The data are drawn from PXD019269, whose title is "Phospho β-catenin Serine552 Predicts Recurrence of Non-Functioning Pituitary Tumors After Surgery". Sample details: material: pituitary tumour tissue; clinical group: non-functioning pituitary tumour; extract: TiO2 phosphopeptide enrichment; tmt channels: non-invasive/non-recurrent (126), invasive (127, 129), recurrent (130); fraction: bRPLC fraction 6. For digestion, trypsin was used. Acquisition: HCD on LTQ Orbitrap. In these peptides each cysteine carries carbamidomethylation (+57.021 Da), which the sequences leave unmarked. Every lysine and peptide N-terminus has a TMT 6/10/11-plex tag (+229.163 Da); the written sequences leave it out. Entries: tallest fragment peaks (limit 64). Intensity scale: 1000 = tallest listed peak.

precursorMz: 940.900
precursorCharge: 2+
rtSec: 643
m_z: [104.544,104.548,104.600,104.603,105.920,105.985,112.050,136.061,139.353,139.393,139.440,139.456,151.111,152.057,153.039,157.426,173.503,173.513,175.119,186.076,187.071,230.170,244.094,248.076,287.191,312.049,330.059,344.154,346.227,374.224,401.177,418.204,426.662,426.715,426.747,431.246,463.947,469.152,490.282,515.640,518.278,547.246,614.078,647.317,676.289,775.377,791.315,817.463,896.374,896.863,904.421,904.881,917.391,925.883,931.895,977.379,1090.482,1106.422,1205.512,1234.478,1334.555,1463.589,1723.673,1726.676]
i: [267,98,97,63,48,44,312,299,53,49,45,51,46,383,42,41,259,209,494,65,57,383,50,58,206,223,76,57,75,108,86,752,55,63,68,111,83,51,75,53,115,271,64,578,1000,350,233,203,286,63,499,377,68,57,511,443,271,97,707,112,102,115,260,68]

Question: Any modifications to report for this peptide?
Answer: No.

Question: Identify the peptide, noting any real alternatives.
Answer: GSGSEQEGEDEEGGER, 0.99

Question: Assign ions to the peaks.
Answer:
676.289	y6
418.204	y4
1205.512	b10
647.317	b5
931.895	p-H2O++
904.421	b7
175.119	y1
977.379	y9
230.170	intact tag
775.377	b6
547.246	y5
1090.482	b9
791.315	y7
287.191	b1
518.278	b4
1463.589	b12
1234.478	y11
431.246	b3
374.224	b2
1334.555	b11
1106.422	y10
401.177	y4-NH3
346.227	a2
490.282	a4
187.071	EG internal
344.154	y3-NH3
244.094	EGG internal

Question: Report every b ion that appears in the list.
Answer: b1, b2, b3, b4, b5, b6, b7, b9, b10, b11 and b12.

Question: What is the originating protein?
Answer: RNA polymerase-associated protein CTR9 homolog (CTR9, Q6PD62), residues 940 to 955.

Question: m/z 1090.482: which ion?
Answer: The peak at m/z 1090.482 comes from b9, that is, the first 9 residues (GSGSEQEGE), charge 1+.

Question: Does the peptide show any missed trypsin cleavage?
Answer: No missed cleavages.